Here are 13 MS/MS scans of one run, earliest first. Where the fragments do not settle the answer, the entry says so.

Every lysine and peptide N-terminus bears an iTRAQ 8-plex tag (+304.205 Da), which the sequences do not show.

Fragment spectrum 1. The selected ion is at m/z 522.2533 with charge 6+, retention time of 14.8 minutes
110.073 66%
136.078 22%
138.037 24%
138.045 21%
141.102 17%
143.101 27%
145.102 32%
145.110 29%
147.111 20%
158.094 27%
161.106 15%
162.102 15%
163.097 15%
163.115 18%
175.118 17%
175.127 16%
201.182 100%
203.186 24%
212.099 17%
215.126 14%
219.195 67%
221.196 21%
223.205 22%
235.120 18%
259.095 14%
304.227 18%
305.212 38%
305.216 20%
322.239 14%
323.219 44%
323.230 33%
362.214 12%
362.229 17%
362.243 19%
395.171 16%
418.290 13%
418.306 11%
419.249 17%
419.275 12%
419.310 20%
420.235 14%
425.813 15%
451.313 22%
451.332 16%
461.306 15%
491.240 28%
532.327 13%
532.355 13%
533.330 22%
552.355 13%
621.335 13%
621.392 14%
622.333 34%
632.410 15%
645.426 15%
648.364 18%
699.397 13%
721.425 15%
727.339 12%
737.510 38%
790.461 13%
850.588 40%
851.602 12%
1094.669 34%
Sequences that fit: none found
Observed mass: 3127.476 Da

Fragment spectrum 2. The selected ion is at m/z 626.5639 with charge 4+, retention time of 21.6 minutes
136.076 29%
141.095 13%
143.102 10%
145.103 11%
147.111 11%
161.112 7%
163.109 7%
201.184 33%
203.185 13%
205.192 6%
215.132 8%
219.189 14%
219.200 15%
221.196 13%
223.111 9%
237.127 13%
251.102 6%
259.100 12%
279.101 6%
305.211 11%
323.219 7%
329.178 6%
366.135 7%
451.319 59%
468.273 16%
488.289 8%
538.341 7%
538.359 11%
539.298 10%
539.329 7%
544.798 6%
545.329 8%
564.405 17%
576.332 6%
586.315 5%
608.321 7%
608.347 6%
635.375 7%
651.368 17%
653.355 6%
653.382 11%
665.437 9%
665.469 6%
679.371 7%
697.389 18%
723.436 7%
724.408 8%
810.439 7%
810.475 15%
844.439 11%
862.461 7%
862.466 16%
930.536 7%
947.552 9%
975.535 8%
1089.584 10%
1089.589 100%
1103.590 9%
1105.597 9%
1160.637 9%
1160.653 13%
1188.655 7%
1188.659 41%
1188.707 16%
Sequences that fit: no peptide assigned
Observed mass: 2502.226 Da

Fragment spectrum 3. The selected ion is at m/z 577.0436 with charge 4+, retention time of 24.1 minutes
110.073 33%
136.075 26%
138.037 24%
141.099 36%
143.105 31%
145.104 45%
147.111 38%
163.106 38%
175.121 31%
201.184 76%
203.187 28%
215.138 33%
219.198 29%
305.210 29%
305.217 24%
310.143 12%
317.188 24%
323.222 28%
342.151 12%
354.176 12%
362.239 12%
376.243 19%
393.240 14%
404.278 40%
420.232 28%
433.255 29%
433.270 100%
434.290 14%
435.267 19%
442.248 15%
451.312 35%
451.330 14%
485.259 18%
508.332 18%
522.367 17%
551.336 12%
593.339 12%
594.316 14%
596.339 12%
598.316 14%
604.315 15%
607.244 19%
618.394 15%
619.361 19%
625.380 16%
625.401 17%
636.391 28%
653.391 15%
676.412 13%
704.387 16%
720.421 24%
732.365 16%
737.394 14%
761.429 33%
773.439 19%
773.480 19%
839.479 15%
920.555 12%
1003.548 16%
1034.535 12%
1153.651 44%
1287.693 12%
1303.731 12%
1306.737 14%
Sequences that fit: not identified
Observed mass: 2304.145 Da

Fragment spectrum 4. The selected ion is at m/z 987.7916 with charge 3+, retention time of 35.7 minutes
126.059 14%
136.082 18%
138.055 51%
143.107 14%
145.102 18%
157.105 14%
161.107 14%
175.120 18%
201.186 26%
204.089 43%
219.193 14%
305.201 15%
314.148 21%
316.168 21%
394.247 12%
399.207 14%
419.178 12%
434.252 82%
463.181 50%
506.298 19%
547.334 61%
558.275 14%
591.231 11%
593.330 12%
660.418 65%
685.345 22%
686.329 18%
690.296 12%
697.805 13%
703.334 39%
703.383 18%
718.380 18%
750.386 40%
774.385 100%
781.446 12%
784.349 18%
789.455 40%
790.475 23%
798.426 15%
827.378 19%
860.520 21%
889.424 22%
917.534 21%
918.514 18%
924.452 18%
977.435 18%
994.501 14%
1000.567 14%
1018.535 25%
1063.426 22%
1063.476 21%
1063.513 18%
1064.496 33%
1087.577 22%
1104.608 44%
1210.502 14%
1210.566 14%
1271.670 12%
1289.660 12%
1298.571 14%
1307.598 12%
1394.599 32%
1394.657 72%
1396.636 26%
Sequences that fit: none found
Observed mass: 2960.353 Da

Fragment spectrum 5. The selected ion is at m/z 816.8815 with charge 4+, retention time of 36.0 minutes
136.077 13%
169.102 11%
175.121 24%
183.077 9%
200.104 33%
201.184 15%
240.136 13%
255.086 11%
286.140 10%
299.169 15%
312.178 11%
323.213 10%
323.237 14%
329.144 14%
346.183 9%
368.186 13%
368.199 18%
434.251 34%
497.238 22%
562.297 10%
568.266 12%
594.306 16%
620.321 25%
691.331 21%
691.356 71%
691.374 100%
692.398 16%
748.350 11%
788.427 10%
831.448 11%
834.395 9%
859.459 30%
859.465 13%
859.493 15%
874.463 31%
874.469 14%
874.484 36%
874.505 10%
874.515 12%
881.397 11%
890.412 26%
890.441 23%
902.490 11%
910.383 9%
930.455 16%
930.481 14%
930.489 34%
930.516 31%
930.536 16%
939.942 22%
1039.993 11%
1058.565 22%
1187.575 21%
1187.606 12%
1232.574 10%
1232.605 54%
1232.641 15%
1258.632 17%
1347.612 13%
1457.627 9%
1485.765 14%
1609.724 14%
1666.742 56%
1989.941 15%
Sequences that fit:
#1 EEEGEERENRGGTTLAGSGAAVAVEDGNR (tentative)
Observed mass: 3263.497 Da
Peaks accounted for:
y1: 175.12
y3: 346.18
y9: 930.46
y20+++: 620.32
y25++: 1258.63
b1: 434.25
b14++: 939.94

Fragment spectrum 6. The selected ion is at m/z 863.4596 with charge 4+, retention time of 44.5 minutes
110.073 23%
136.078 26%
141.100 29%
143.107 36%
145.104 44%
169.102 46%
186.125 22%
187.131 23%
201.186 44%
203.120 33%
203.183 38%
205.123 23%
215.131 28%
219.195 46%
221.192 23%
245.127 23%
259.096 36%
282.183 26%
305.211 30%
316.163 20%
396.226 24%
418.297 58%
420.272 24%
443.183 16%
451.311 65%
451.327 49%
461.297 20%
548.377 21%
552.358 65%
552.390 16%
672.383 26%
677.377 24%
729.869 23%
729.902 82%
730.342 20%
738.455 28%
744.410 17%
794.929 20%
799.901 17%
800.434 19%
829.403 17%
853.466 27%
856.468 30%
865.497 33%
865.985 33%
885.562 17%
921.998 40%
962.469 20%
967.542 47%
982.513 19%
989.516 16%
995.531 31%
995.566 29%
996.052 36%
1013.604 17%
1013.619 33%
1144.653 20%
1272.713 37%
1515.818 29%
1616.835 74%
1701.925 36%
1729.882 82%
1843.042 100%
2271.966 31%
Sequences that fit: no reliable match
Observed mass: 3449.809 Da

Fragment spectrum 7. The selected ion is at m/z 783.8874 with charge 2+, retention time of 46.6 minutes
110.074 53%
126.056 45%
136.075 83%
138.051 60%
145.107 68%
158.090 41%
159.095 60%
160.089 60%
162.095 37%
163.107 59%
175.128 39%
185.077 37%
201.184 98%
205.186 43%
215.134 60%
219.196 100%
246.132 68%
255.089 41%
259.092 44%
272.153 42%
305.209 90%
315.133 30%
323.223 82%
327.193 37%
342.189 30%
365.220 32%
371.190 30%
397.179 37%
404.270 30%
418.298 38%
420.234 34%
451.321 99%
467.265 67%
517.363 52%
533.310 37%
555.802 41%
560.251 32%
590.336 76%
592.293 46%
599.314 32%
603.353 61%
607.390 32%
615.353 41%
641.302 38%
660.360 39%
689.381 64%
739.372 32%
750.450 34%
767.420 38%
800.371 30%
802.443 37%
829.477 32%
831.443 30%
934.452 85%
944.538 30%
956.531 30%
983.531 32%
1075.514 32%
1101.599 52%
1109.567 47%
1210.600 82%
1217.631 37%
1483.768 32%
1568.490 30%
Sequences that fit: no reliable match
Observed mass: 1565.760 Da

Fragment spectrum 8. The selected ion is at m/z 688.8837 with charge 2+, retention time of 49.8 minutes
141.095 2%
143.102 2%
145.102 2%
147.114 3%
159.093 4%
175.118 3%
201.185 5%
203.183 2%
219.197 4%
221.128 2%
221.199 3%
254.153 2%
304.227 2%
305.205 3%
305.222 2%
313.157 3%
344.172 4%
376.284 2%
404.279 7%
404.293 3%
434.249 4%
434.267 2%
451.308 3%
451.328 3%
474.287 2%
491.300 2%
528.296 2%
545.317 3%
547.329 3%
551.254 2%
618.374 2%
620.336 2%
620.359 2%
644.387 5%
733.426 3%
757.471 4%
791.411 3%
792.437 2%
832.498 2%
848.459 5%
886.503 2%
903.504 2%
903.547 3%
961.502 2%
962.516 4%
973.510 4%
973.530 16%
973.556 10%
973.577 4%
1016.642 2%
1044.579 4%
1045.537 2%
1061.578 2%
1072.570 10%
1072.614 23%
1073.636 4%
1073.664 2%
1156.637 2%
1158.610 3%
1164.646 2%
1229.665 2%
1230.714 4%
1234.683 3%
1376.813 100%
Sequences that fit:
#1 VEIWAIWR (tentative)
Observed mass: 1375.753 Da
Peaks accounted for:
y1: 175.12
y3: 474.29
y4: 545.32
y7: 973.53
b1: 404.28
b4: 832.50
y2-NH3: 344.17
y4-NH3: 528.30
a1: 376.28
immonium W: 159.09

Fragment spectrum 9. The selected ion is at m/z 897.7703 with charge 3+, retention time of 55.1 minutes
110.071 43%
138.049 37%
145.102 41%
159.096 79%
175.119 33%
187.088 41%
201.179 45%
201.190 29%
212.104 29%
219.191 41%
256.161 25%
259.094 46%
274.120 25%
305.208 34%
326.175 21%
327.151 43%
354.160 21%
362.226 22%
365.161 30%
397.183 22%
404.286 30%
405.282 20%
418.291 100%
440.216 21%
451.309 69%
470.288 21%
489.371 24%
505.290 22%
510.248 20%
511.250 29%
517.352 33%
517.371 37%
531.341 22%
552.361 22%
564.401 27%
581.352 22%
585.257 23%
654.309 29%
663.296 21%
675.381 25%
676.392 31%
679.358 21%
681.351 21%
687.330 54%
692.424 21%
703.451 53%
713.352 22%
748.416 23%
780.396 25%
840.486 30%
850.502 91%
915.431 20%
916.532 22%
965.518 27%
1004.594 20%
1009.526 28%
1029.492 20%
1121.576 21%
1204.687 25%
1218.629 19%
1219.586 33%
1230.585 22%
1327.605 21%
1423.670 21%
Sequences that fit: not identified
Observed mass: 2690.289 Da

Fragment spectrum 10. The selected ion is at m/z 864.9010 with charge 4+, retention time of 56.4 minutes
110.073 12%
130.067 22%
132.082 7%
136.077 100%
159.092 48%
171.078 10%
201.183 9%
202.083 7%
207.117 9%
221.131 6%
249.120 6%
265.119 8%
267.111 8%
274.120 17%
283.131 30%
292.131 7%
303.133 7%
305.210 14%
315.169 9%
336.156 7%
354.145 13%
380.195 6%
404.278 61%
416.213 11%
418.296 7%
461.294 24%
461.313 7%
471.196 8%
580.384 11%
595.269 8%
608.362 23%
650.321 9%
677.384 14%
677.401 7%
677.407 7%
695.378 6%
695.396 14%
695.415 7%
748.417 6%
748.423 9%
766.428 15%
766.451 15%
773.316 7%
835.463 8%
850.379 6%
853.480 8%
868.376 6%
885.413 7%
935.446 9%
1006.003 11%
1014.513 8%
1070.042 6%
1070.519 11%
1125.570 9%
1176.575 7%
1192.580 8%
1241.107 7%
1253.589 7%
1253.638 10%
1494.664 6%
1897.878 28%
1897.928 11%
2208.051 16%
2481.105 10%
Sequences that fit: no reliable match
Observed mass: 3455.575 Da

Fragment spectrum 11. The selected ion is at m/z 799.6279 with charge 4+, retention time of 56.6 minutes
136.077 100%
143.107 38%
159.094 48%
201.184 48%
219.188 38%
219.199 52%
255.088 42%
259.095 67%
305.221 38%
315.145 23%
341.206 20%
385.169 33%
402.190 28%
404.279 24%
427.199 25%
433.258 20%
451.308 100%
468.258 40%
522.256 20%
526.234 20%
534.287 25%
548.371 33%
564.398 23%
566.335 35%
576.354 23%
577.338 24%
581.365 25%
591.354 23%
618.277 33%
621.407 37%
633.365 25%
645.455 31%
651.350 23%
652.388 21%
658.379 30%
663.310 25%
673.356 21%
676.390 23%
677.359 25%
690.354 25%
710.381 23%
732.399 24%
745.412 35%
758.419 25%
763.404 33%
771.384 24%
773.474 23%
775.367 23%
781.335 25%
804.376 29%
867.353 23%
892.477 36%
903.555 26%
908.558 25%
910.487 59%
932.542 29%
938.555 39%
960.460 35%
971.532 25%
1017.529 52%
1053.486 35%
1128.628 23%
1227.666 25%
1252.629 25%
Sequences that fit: unassigned
Observed mass: 3194.482 Da

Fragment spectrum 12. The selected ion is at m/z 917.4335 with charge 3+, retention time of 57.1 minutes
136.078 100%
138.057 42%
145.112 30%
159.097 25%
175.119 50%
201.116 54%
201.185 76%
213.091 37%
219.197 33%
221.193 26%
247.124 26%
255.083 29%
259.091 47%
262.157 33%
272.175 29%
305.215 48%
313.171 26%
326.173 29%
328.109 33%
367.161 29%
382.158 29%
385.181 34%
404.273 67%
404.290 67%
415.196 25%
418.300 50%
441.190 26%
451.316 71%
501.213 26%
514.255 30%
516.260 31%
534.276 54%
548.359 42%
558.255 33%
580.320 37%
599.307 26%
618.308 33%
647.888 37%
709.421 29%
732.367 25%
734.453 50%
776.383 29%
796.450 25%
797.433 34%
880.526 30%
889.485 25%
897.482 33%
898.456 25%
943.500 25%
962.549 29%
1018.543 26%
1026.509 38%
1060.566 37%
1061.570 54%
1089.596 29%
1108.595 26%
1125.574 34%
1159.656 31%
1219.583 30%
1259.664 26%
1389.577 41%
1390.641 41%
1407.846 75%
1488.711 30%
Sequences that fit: unknown
Observed mass: 2749.279 Da

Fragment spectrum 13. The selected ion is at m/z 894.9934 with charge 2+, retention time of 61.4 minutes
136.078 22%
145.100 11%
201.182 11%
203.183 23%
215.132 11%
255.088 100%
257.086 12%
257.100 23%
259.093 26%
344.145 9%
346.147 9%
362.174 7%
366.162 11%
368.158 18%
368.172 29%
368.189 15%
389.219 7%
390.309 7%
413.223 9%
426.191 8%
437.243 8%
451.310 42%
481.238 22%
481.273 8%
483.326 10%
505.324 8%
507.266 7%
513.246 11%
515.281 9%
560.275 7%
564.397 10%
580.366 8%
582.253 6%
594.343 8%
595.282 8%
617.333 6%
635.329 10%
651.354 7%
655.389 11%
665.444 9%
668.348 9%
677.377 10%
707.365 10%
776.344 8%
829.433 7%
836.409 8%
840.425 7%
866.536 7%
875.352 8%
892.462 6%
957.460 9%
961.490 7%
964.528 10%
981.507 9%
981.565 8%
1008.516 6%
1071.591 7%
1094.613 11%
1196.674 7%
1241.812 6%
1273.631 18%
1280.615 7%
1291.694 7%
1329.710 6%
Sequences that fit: unassigned
Observed mass: 1787.972 Da

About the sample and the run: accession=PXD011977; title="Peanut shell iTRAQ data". The sample derives from Arachis hypogaea. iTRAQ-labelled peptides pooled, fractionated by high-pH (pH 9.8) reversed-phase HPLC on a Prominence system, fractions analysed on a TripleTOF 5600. The sample: run type: fraction series; material: shell; extract: high-pH reversed-phase peptide fraction; itraq channels: mixed treatment conditions. Digestion protease: trypsin. MS used: TripleTOF 5600.